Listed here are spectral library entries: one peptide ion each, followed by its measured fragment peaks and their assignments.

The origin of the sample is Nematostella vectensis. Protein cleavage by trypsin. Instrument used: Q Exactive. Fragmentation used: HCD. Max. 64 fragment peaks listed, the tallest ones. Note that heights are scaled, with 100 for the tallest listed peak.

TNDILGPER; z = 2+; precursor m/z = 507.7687
72.08  9%; 74.06  29% = a1; 84.05  3% = immonium E-H2O; 84.08  9%; 86.10  100% = immonium L/I;
87.06  3% = immonium N; 97.72  13%; 102.06  2% = immonium E; 104.05  4%; 110.07  4%;
120.08  10%; 129.07  13%; 129.10  16%; 130.09  4%; 136.08  10%;
147.11  8%; 166.09  3%; 169.10  2%; 171.08  4%; 172.07  3%;
173.13  3%; 175.12  16% = y1; 177.10  2%; 188.10  2% = a2; 199.07  8% = b2-NH3;
199.18  41% = internal IL-CO; 201.12  8%; 215.14  4%; 216.10  35% = b2; 223.11  2%;
227.18  9% = internal IL; 230.08  9% = internal ND; 241.34  2%; 243.13  2%; 275.17  2%;
313.11  7% = b3-H2O; 314.10  12% = b3-NH3; 331.13  69% = b3; 343.16  4% = internal NDI; 362.20  7%;
381.18  8%; 399.19  23%; 401.21  11% = y3; 416.21  9% = a4; 427.18  3% = b4-NH3;
430.66  2%; 441.21  10% = y4-NH3; 444.21  11% = b4; 458.24  82% = y4; 458.29  2%;
475.29  3%; 485.28  2%; 515.29  2%; 528.31  2%; 554.30  3% = y5-NH3;
571.32  98% = y5; 660.37  11%; 684.41  26% = y6; 703.36  2%; 789.41  24%;
799.43  30% = y7; 887.70  2%; 902.48  3%; 1022.91  2%
Reliability: confident, 99%

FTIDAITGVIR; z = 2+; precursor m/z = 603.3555
84.05  6%; 84.08  6%; 86.10  100% = immonium L/I; 87.06  7%; 97.72  6%;
101.07  4%; 102.06  4%; 104.05  13%; 110.07  5%; 120.08  56% = immonium F;
129.10  10%; 132.10  6%; 136.08  10%; 143.08  5%; 147.11  4%;
150.06  13%; 157.13  5%; 159.09  23%; 166.09  5%; 171.11  4%;
171.15  20%; 175.12  9% = y1; 176.11  19%; 184.07  4%; 185.17  5%;
187.14  10% = internal TI-CO; 199.14  30%; 199.18  9%; 201.12  9% = internal ID-CO; 202.08  5%;
211.14  4%; 215.14  8% = internal TI; 221.13  27% = a2; 227.18  5%; 228.13  8%;
229.12  9% = internal ID; 231.11  15% = b2-H2O; 237.09  12%; 243.14  6%; 245.13  6%;
249.12  25% = b2; 256.11  16%; 263.14  5%; 274.12  7%; 284.20  4%;
285.16  7%; 300.16  10% = internal IDA; 312.23  9%; 344.20  6% = b3-H2O; 355.18  28%;
357.18  5%; 373.19  15%; 383.27  7%; 401.21  4% = internal TIDA; 444.29  8% = y4;
456.28  5%; 472.25  6%; 477.23  5% = b4; 545.34  25% = y5; 658.43  18% = y6;
729.46  27% = y7; 844.49  45% = y8; 957.58  28% = y9; 1058.61  6% = y10
Reliability: confident, 99%

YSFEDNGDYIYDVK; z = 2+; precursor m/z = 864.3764
120.08  100% = immonium F; 129.10  54% = y1-H2O; 130.09  8% = y1-NH3; 136.08  54% = immonium Y; 147.11  30% = y1;
159.11  14%; 175.12  5%; 187.11  11%; 197.13  5%; 201.12  6%;
207.11  20% = internal SF-CO; 211.15  5%; 215.14  12%; 223.11  22% = a2; 233.09  12% = b2-H2O;
235.11  17% = internal SF; 244.09  6%; 246.18  30% = y2; 249.12  19% = internal FE-CO; 251.10  19% = b2;
260.20  6%; 277.12  17% = internal FE; 285.16  5%; 301.15  12%; 318.15  22%;
329.15  6%; 336.16  5%; 357.18  12%; 361.21  21% = y3; 380.16  17% = b3-H2O;
389.18  11%; 392.15  5% = internal FED; 407.19  5%; 463.26  10%; 517.24  18%;
524.27  31% = y4; 535.25  15% = y9-NH3++; 599.29  11%; 616.31  34%; 634.32  38%;
637.35  11% = y5; 729.40  5%; 747.41  6%; 783.43  5%; 800.42  15% = y6;
820.47  14%; 846.45  45%; 847.44  13%; 856.45  12%; 888.47  5%;
959.52  15%; 972.48  16% = y8; 1037.52  14%; 1072.61  10%; 1086.52  19% = y9;
1134.45  6%; 1143.65  6%; 1150.61  5%; 1201.54  30% = y10; 1257.70  27%;
1313.58  5% = y11-NH3; 1330.59  17% = y11; 1478.65  6%; 1564.70  5% = y13
Reliability: fairly confident, 90%